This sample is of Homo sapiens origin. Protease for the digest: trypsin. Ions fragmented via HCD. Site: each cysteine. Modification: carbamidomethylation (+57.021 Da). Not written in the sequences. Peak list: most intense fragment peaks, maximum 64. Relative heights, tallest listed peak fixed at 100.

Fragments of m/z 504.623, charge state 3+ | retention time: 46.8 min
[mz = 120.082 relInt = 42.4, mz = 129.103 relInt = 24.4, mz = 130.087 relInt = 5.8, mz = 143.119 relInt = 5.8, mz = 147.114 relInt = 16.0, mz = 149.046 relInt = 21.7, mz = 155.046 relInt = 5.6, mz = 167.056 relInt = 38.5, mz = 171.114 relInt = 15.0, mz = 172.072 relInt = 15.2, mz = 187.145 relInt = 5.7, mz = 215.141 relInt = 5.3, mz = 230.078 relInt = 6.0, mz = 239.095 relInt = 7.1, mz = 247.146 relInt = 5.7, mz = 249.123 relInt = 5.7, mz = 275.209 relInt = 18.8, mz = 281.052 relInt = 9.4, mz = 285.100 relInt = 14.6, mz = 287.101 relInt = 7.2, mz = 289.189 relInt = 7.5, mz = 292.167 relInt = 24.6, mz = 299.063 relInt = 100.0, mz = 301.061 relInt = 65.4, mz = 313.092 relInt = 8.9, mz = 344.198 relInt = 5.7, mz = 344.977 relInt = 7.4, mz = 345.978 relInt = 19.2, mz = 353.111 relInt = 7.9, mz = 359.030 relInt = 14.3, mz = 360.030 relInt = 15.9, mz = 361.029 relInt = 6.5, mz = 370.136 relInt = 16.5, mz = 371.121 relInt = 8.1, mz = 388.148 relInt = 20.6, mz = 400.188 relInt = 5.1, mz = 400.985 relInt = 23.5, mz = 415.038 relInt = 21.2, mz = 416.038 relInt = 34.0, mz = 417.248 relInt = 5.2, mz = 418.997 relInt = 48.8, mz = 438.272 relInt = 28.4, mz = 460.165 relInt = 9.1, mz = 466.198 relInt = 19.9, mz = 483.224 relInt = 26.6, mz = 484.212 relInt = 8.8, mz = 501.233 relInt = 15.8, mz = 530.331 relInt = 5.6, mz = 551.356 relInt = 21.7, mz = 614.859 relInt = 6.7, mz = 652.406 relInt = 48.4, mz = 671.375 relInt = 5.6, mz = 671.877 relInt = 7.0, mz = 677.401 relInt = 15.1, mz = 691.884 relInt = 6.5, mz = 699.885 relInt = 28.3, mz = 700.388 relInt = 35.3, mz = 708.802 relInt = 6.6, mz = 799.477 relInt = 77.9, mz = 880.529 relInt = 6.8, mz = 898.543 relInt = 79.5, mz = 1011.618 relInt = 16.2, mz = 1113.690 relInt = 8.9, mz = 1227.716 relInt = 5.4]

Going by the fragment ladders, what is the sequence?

The precursor sits at m/z 504.623 with charge 3+, so the neutral mass is 1510.847 Da.

y ladder (C-terminus first), start = water + proton (19.018):
y1 147.114: +128.096 = K
y2 275.209: +128.095 = K
y3 438.272: +163.063 = Y
y4 551.356: +113.084 = L/I
y5 652.406: +101.050 = T
y6 799.477: +147.071 = F
y7 898.543: +99.066 = V
y8 1011.618: +113.075 = L/I
From: last y ion; to: whole peptide (MH+); difference: 500.24 = an unresolved gap

b series, read from the N-terminus, starting from a proton (1.007):
b2 171.114: +170.107 = a gap (could be A + V, or G + L/I, in either order)
b4 400.188: +229.074 = a gap (could be D + N, in either order)
b5 501.233: +101.045 = T

Combined: [170.107][229.074]TLVFTLYKK. These steps give only the mass of each gap. L is written for L/I.

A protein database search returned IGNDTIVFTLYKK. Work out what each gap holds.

170.107 = IG (calculated 170.106)
229.074 = ND (calculated 229.070)
Calculated mass 1510.840 Da; observed 1510.847 Da.

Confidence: 0.99
Peak annotations: 120.082 immonium F; 129.103 y1-H2O; 130.087 y1-NH3; 143.119 a2; 147.114 y1; 171.114 b2; 275.209 y2; 287.101 int. GND; 388.148 int. GNDT; 400.188 b4; 438.272 y3; 483.224 b5-H2O; 484.212 b5-NH3; 501.233 b5; 551.356 y4; 652.406 y5; 671.375 y11++; 671.877 y11++ isotope; 699.885 y12++; 700.388 y12++ isotope; 799.477 y6; 880.529 y7-H2O; 898.543 y7; 1011.618 y8; 1227.716 y10